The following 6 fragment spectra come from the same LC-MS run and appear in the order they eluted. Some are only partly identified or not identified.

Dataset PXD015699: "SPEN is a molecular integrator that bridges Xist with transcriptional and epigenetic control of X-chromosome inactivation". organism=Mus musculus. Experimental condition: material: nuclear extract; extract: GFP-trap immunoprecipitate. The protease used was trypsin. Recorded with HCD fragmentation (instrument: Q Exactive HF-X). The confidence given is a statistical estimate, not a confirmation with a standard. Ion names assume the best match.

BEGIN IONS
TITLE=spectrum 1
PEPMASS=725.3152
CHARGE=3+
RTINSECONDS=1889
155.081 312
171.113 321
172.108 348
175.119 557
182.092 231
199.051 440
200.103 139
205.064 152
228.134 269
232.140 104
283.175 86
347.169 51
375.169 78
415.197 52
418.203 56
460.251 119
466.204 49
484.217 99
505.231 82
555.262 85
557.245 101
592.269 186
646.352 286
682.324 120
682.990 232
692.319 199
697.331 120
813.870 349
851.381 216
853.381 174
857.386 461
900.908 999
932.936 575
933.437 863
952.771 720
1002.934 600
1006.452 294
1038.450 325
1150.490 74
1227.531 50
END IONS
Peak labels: no assignments
Top candidate: unassigned

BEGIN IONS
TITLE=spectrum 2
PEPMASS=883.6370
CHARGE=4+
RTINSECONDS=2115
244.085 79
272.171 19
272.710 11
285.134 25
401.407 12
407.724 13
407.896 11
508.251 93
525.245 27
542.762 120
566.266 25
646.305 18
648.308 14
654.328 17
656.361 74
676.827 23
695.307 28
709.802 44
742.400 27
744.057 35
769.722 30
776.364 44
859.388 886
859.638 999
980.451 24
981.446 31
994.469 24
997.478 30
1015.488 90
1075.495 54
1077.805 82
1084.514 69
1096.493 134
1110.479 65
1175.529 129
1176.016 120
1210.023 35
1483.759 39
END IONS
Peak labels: no assignments
Top candidate: unidentified

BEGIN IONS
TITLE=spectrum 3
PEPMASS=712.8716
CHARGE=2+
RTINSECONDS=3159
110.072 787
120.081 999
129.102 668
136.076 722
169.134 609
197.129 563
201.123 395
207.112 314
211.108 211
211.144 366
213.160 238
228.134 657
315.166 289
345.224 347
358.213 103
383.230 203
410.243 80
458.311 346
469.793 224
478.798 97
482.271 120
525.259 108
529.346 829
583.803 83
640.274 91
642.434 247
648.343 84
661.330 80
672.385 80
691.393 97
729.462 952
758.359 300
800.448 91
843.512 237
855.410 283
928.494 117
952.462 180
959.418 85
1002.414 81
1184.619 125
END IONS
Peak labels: no assignments
Top candidate: unknown

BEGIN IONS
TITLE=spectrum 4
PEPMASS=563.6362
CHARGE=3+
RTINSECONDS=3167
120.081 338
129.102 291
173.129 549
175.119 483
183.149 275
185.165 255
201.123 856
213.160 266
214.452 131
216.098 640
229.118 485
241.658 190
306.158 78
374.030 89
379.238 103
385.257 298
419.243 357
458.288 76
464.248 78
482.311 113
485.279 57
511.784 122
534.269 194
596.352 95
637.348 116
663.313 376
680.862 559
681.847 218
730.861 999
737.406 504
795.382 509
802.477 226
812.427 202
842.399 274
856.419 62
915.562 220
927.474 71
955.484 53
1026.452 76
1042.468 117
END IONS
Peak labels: y1 +R = 175.119, y6 2+ = 379.238, y11 2+ = 637.348, y12 2+ +S = 680.862, y13 2+ +I = 737.406, b2 +SQ = 216.098
Top candidate: SQISSINSDIEALRR, 0.90

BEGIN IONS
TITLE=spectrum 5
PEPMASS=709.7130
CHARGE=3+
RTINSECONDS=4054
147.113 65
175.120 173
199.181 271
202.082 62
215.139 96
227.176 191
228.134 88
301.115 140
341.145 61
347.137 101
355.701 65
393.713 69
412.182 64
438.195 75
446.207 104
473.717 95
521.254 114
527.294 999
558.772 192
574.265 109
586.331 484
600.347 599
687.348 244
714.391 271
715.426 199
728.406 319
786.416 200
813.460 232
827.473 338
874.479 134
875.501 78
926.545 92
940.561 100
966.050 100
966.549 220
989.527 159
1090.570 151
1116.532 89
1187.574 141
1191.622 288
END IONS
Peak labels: no assignments
Top candidate: no peptide assigned

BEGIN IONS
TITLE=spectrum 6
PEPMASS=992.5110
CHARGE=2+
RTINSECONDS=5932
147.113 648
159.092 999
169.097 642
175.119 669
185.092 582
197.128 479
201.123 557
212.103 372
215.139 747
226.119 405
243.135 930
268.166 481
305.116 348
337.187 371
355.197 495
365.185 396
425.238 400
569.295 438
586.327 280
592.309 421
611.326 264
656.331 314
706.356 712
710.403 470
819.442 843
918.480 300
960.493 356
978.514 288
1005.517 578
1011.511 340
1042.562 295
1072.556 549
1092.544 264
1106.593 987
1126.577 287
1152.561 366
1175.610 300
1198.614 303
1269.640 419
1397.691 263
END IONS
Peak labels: no assignments
Top candidate: not identified